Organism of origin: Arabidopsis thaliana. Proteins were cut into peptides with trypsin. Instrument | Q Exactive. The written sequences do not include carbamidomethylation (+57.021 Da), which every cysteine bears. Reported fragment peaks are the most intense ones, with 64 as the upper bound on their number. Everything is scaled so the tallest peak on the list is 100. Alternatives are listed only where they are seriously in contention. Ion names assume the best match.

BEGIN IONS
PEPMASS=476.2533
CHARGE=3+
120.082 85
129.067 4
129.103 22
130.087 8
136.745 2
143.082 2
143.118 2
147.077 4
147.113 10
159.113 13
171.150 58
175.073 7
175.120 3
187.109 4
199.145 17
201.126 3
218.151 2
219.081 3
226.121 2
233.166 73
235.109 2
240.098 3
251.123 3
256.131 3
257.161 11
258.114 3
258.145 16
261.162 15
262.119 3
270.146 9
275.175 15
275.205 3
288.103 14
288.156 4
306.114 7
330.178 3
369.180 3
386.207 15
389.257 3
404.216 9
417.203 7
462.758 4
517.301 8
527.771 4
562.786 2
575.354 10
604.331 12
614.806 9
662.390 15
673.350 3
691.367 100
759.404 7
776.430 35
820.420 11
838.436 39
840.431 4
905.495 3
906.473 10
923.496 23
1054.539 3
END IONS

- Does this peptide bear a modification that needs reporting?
  Nope.

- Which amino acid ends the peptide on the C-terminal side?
  It is lysine (K).

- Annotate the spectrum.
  {"120.082": "imm. F", "171.150": "a2", "776.430": "y7", "923.496": "y8", "129.103": "y1-H2O", "199.145": "b2", "662.390": "y6", "288.103": "int. SSM-H2O", "575.354": "y5", "147.113": "y1", "906.473": "y8-NH3", "614.806": "y11++", "130.087": "y1-NH3", "306.114": "int. SSM", "759.404": "y7-NH3", "527.771": "y9++", "330.178": "int. SNK", "905.495": "y8-H2O", "1054.539": "y9", "389.257": "y3", "275.205": "y2"}

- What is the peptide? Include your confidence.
  VVSSMFNSVSNKK
How sure: very strong, 99%

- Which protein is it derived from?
  UDP-glucose 6-dehydrogenase 2 (UGD2, Q9LIA8), residues 314 to 326; the same sequence is also encoded elsewhere (other genes: 1).

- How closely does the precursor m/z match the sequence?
  Calculated m/z: 476.2501; error: +6.6 ppm.

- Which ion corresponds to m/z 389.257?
  It is y3 at m/z 389.257: the last 3 residues (NKK), charge 1+.